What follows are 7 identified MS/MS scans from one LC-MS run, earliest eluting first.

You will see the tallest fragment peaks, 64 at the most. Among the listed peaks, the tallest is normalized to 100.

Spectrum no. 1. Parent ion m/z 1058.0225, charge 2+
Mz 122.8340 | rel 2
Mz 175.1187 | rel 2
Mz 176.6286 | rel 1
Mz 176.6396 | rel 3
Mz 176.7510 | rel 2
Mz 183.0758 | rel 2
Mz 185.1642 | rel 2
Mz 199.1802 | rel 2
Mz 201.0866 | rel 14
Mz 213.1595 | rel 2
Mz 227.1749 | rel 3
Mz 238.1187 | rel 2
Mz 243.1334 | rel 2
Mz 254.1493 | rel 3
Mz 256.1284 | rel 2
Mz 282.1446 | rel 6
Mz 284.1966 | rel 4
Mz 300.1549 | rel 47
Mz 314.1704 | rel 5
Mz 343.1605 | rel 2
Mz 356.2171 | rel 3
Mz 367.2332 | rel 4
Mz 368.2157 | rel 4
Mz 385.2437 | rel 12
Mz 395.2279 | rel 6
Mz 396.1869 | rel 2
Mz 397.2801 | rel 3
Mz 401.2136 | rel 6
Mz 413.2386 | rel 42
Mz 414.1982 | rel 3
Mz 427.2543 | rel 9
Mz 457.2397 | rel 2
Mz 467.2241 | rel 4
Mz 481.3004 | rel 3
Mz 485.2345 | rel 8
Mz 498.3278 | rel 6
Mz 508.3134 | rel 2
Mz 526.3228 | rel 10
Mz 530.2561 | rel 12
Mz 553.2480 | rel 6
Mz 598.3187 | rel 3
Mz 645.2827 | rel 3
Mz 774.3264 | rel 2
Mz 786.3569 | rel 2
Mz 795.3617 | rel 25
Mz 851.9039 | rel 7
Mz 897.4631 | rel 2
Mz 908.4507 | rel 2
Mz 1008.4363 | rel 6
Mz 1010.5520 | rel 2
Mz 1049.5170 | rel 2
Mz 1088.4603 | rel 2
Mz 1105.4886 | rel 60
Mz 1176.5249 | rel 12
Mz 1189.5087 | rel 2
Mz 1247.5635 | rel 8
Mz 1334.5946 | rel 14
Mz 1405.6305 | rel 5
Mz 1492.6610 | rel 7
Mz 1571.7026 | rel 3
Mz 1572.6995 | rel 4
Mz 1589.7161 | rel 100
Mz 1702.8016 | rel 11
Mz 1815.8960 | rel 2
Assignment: EAVILPSASAAPPHEDEPER
How sure: 99%
Could also be: none in contention
Marked peaks: 175.1187 -> y1, 183.0758 -> b2-H2O, 185.1642 -> VI-CO internal, 199.1802 -> IL-CO internal, 201.0866 -> b2, 213.1595 -> VI internal, 227.1749 -> IL internal, 238.1187 -> PSA-H2O internal, 256.1284 -> PSA internal, 282.1446 -> b3-H2O, 284.1966 -> AVI internal, 300.1549 -> b3, 343.1605 -> PSAS internal, 385.2437 -> a4, 395.2279 -> b4-H2O, 397.2801 -> AVIL internal, 401.2136 -> y3, 413.2386 -> b4, 414.1982 -> PSASA internal, 485.2345 -> PSASAA internal, 498.3278 -> a5, 508.3134 -> b5-H2O, 526.3228 -> b5, 530.2561 -> y4, 645.2827 -> y5, 774.3264 -> y6, 786.3569 -> y15-H2O^2+, 795.3617 -> y15^2+, 851.9039 -> y16^2+, 908.4507 -> y17^2+, 1008.4363 -> y8, 1010.5520 -> b11, 1088.4603 -> y9-NH3, 1105.4886 -> y9, 1176.5249 -> y10, 1247.5635 -> y11, 1334.5946 -> y12, 1405.6305 -> y13, 1492.6610 -> y14, 1571.7026 -> y15-H2O, 1572.6995 -> y15-NH3, 1589.7161 -> y15, 1702.8016 -> y16, 1815.8960 -> y17

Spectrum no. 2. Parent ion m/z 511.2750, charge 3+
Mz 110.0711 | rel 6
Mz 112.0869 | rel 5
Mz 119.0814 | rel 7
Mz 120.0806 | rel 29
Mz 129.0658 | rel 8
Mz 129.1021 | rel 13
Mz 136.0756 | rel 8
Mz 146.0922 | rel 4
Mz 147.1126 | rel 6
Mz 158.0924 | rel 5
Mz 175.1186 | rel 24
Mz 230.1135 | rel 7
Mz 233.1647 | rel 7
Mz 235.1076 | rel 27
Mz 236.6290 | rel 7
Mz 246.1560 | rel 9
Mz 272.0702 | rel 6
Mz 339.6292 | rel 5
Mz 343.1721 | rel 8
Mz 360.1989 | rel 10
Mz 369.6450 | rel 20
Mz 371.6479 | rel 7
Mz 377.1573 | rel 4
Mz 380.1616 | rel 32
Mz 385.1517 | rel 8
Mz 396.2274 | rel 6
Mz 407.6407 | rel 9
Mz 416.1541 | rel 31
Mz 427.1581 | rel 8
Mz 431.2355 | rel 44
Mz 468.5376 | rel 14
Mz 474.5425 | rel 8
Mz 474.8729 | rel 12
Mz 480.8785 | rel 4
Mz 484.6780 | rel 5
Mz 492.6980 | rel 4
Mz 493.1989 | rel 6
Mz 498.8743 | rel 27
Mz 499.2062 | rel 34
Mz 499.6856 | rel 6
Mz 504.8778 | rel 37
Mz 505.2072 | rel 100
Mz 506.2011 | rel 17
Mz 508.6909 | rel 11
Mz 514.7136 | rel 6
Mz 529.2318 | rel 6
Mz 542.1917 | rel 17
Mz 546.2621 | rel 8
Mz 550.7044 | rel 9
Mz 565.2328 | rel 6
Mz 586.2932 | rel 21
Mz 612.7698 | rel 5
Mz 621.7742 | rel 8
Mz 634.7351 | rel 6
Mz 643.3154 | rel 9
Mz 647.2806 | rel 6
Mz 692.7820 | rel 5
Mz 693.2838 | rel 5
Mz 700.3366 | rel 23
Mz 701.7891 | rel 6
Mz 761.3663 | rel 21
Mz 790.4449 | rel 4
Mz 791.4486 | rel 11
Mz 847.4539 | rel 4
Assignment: FLTKLDEVGGPEAR
How sure: 90%
Could also be: none in contention
Marked peaks: 112.0869 -> imm. R-NH3, 120.0806 -> imm. F, 158.0924 -> y1-NH3, 175.1186 -> y1, 233.1647 -> a2, 236.6290 -> y4^2+, 246.1560 -> y2, 586.2932 -> y6, 847.4539 -> b7

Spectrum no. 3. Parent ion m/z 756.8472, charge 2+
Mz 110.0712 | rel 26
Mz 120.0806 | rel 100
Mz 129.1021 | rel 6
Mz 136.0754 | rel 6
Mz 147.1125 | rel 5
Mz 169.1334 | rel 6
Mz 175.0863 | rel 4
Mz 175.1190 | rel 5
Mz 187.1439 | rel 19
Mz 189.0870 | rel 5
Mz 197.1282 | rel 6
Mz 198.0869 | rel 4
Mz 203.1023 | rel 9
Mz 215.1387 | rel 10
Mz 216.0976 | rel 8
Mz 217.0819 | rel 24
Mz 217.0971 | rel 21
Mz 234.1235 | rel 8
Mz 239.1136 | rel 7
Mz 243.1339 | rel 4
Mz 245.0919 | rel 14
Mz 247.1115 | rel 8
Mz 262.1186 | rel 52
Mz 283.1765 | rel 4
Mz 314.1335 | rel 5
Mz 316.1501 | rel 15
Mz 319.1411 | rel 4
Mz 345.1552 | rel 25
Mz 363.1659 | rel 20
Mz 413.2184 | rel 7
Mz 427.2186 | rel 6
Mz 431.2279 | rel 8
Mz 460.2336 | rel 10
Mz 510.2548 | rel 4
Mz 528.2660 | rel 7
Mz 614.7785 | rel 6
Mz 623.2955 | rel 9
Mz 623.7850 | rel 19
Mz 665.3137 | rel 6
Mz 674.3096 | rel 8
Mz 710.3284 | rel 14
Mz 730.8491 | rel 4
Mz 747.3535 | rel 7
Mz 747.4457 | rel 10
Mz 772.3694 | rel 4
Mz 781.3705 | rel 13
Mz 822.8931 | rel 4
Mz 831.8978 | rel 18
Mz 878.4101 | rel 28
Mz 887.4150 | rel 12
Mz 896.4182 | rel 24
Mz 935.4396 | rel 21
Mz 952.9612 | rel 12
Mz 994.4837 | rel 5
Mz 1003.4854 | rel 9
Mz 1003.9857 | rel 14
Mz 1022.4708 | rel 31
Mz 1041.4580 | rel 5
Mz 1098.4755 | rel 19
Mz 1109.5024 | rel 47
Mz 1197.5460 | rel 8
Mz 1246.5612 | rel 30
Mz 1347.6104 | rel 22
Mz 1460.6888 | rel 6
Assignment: SEVVGYMGDDELAK
How sure: 90%
Could also be: none in contention
Marked peaks: 129.1021 -> y1-H2O, 136.0754 -> imm. Y, 147.1125 -> y1, 189.0870 -> a2, 217.0819 -> b2, 316.1501 -> b3, 747.3535 -> y7, 1041.4580 -> y9, 1098.4755 -> y10, 1197.5460 -> y11

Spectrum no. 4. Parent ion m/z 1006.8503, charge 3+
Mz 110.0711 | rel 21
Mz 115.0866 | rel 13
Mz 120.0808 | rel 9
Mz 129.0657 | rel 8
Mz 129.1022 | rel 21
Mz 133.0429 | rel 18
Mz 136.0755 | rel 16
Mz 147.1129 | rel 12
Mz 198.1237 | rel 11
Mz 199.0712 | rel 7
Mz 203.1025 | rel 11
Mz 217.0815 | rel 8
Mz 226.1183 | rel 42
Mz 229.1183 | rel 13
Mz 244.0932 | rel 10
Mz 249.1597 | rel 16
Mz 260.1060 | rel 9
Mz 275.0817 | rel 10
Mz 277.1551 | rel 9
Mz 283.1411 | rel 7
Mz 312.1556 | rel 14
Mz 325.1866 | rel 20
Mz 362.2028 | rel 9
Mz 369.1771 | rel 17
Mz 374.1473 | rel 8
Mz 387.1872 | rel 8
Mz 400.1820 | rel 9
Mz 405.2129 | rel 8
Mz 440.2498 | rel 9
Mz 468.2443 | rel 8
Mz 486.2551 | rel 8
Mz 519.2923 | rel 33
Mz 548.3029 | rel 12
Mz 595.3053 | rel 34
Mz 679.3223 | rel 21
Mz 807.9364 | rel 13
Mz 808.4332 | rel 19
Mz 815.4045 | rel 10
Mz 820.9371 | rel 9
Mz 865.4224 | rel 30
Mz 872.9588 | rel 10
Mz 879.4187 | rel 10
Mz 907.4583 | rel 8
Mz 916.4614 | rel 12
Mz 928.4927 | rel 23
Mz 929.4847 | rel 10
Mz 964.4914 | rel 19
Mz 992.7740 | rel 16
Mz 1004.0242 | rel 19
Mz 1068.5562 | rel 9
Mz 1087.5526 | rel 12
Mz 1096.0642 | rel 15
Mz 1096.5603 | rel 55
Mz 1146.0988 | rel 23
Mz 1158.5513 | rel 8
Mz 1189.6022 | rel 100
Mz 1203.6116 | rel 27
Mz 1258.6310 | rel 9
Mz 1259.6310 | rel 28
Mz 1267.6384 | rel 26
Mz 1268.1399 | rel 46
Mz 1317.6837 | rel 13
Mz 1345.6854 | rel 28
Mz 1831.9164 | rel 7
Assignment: ESIGVQDVGQYVEPRPVSTAAMGVSVQSK
How sure: 90%
Could also be: none in contention
Marked peaks: 129.1022 -> y1-H2O, 136.0755 -> imm. Y, 147.1129 -> y1, 199.0712 -> b2-H2O, 217.0815 -> b2, 312.1556 -> b3-H2O, 362.2028 -> y3, 369.1771 -> b4-H2O, 387.1872 -> b4, 468.2443 -> b5-H2O, 486.2551 -> b5, 548.3029 -> y5, 807.9364 -> y16^2+, 808.4332 -> y16^2+ M+1, 1087.5526 -> y21-NH3^2+, 1096.0642 -> y21^2+, 1158.5513 -> b11-H2O, 1258.6310 -> y24-NH3^2+

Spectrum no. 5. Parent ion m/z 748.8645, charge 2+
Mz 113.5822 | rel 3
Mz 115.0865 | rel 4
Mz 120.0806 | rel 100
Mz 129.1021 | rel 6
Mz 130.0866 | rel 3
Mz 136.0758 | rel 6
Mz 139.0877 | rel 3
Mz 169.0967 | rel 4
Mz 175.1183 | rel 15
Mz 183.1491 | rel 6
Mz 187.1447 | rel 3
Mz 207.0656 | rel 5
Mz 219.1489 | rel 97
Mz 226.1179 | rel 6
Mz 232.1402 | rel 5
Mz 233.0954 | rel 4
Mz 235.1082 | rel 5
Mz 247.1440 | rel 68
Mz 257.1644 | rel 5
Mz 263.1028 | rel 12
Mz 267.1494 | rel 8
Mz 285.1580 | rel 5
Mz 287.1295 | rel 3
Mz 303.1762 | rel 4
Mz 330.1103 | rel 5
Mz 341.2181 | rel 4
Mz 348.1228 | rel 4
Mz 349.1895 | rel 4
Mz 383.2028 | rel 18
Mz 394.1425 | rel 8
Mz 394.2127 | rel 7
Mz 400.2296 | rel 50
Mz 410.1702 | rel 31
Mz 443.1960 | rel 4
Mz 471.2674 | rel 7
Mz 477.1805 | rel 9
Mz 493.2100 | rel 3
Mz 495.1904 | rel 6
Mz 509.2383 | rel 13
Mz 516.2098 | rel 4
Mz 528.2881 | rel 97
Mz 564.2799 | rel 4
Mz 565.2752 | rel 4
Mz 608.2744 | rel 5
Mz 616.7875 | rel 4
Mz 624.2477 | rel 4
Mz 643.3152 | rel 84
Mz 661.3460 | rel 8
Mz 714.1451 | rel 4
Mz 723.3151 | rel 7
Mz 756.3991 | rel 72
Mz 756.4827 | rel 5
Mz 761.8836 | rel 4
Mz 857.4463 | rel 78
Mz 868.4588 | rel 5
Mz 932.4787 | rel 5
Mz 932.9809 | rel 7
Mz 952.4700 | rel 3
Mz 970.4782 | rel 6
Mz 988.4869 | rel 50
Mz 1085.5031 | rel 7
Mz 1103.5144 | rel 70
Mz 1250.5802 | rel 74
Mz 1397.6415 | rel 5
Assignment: VFFDMTLDGAPAGR
How sure: 99%
Could also be: none in contention
Marked peaks: 120.0806 -> imm. F, 169.0967 -> AP internal, 175.1183 -> y1, 219.1489 -> a2, 226.1179 -> GAP internal, 232.1402 -> y2, 233.0954 -> MT internal, 235.1082 -> FD-CO internal, 247.1440 -> b2, 263.1028 -> FD internal, 303.1762 -> y3, 330.1103 -> DMT-H2O internal, 348.1228 -> DMT internal, 383.2028 -> y4-NH3, 394.1425 -> FDM internal, 394.2127 -> b3, 400.2296 -> y4, 410.1702 -> FFD internal, 471.2674 -> y5, 495.1904 -> FDMT internal, 509.2383 -> b4, 528.2881 -> y6, 616.7875 -> y12-H2O^2+, 643.3152 -> y7, 723.3151 -> b6-H2O, 756.3991 -> y8, 857.4463 -> y9, 970.4782 -> y10-H2O, 988.4869 -> y10, 1085.5031 -> y11-H2O, 1103.5144 -> y11, 1250.5802 -> y12, 1397.6415 -> y13

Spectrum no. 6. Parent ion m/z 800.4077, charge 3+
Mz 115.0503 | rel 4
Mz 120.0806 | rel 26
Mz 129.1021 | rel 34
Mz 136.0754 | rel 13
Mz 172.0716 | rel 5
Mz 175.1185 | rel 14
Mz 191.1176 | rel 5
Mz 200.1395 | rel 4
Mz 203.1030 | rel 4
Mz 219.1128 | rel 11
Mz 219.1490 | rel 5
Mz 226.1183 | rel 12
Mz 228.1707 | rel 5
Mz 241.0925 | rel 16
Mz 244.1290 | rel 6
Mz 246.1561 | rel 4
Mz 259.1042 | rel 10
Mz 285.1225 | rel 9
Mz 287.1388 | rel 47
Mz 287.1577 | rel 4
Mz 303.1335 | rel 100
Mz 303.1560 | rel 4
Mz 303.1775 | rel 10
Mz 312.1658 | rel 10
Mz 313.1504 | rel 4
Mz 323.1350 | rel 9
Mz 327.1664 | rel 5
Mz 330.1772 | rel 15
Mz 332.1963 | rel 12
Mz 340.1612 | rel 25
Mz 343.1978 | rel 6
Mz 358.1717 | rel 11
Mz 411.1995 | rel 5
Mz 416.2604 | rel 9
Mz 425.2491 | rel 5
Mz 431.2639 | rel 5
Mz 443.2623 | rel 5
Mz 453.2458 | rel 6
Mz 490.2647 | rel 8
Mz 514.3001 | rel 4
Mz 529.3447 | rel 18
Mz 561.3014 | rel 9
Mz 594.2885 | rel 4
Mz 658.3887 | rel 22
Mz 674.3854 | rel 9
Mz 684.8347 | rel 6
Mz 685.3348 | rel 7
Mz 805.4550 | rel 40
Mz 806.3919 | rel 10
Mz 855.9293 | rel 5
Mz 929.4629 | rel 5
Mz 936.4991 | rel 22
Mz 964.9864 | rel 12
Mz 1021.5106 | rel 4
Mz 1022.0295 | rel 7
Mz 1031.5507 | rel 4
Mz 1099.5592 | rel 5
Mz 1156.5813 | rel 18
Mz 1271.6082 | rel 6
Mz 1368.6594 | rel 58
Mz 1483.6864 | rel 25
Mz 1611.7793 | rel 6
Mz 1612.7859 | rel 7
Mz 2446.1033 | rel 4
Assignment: GGGSVIAFVKDPDGYMFELIQR
How sure: 99%
Could also be: none in contention
Marked peaks: 115.0503 -> b2, 120.0806 -> imm. F, 136.0754 -> imm. Y, 172.0716 -> b3, 175.1185 -> y1, 191.1176 -> AF-CO internal, 219.1128 -> AF internal, 228.1707 -> VK internal, 241.0925 -> b4-H2O, 244.1290 -> KD internal, 259.1042 -> b4, 303.1775 -> y2, 330.1772 -> a5, 332.1963 -> IAF internal, 340.1612 -> b5-H2O, 343.1978 -> VKD internal, 358.1717 -> b5, 416.2604 -> y3, 431.2639 -> VIAF internal, 453.2458 -> b6-H2O, 490.2647 -> FVKD internal, 529.3447 -> y4, 658.3887 -> y5, 684.8347 -> y11^2+, 685.3348 -> y11^2+ M+1, 805.4550 -> y6, 806.3919 -> y13^2+, 855.9293 -> y14^2+, 929.4629 -> y15^2+, 936.4991 -> y7, 964.9864 -> y16^2+, 1031.5507 -> b11, 1099.5592 -> y8, 1156.5813 -> y9, 1271.6082 -> y10, 1368.6594 -> y11, 1483.6864 -> y12, 1611.7793 -> y13, 1612.7859 -> y13 M+1

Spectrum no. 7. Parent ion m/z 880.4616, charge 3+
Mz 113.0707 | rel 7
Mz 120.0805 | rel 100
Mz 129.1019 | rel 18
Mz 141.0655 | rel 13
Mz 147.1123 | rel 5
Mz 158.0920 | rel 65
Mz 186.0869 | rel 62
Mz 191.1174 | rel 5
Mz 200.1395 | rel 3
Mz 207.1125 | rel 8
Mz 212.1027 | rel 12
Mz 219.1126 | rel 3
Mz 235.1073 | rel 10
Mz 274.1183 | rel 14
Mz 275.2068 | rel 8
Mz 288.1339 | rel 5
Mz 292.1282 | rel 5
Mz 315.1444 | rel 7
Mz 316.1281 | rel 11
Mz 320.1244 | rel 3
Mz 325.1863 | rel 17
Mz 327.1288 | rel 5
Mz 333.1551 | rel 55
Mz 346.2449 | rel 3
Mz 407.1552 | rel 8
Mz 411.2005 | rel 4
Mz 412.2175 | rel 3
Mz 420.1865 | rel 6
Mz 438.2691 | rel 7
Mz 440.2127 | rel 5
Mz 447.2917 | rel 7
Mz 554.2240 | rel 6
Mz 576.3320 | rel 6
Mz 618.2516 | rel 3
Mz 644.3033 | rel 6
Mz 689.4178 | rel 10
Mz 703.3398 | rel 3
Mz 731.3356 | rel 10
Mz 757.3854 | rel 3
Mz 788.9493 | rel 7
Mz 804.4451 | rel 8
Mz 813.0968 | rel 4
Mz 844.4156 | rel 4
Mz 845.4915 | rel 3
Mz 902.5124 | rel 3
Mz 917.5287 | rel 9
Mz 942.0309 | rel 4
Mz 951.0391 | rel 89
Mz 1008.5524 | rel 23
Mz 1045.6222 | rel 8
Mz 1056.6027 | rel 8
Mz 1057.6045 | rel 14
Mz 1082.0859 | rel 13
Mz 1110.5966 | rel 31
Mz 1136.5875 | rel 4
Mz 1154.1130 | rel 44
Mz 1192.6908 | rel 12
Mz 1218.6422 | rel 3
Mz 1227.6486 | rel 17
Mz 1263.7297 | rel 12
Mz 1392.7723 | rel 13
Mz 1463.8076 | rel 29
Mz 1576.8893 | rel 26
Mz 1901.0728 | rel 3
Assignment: NAFSGFDPNIIAEAFKIDIETAKK
How sure: 99%
Could also be: none in contention
Marked peaks: 120.0805 -> imm. F, 129.1019 -> y1-H2O, 147.1123 -> y1, 158.0920 -> a2, 186.0869 -> b2, 191.1174 -> AF-CO internal, 200.1395 -> AK internal, 207.1125 -> FS-CO internal, 212.1027 -> PN internal, 219.1126 -> AF internal, 235.1073 -> FS internal, 274.1183 -> FSG-H2O internal, 275.2068 -> y2, 292.1282 -> FSG internal, 315.1444 -> b3-H2O, 316.1281 -> b3-NH3, 320.1244 -> GFD internal, 325.1863 -> PNI internal, 327.1288 -> DPN internal, 333.1551 -> b3, 346.2449 -> y3, 407.1552 -> SGFD internal, 420.1865 -> b4, 438.2691 -> PNII internal, 440.2127 -> DPNI internal, 447.2917 -> y4, 576.3320 -> y5, 689.4178 -> y6, 788.9493 -> y14^2+, 804.4451 -> y7, 845.4915 -> y15^2+, 902.5124 -> y16^2+, 917.5287 -> y8, 942.0309 -> y17-H2O^2+, 951.0391 -> y17^2+, 1008.5524 -> y18^2+, 1045.6222 -> y9, 1082.0859 -> y19^2+, 1110.5966 -> y20^2+, 1154.1130 -> y21^2+, 1192.6908 -> y10, 1218.6422 -> y22-H2O^2+, 1227.6486 -> y22^2+, 1263.7297 -> y11, 1392.7723 -> y12, 1463.8076 -> y13, 1576.8893 -> y14, 1901.0728 -> y17

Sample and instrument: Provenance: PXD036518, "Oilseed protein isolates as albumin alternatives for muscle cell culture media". Experimental condition: organism: Brassica napus; material: rapeseed protein isolate; extract: alkaline extraction, acid precipitation, soluble at pH 7.2, ultrafiltration 3 kDa. Protein digestion was performed with trypsin. Mass spectrometer Orbitrap Exploris 480, fragmentation HCD.